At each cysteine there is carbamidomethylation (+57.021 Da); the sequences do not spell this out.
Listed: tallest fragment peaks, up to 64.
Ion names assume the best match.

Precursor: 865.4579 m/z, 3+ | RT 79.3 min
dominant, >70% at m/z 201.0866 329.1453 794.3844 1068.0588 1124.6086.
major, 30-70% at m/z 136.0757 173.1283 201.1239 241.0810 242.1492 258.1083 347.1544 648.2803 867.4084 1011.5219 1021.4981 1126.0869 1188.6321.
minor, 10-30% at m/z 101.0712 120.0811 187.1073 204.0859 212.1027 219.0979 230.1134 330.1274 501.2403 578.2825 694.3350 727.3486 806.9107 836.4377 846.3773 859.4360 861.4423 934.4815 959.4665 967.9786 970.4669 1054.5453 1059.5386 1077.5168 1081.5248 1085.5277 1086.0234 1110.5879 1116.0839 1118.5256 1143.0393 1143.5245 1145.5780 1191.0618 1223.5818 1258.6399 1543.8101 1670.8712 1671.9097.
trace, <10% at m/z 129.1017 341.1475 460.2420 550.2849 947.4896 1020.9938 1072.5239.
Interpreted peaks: y2 +EA = 219.0979, y3 +Q = 347.1544, y4 +I = 460.2420, y21 3+ = 836.4377, b2 +SI = 201.1239, b5 +VDY = 578.2825, b10 = 1145.5780, b16 2+ = 947.4896, b17 2+ +Q = 1011.5219, b18 2+ +L = 1068.0588, b19 2+ +I = 1124.6086, b20 2+ +Q = 1188.6321, y2-H2O = 201.0866, y3-H2O = 329.1453, y3-NH3 = 330.1274, y9-NH3 = 1077.5168, b18-NH3 2+ = 1059.5386, b19-NH3 2+ = 1116.0839, a2 = 173.1283, a5 = 550.2849, internal PN = 212.1027, internal EQ-CO = 230.1134, internal QL = 242.1492, internal EQ = 258.1083, imm. Q = 101.0712, imm. Y = 136.0757
ID: SIVDYKPNLDLLEQQHQLIQEA
Est. probability: 90%
Competing matches: none
PTMs: none
Error: +5.0 ppm
Share of listed intensity explained: 55%
Bond coverage: 9 of 21
Species: Homo sapiens
Residues whose order the peaks leave open: V3-Y5, K6-D10, L11-H16, E21-A22

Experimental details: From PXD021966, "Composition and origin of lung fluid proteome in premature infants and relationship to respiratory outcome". The sample analysed here came from Homo sapiens. Recorded for this sample: material: tracheal aspirate; clinical group: intubated premature infant with lung injury. Proteins were cut into peptides with trypsin. The spectra come from Q Exactive, and fragmentation was by HCD.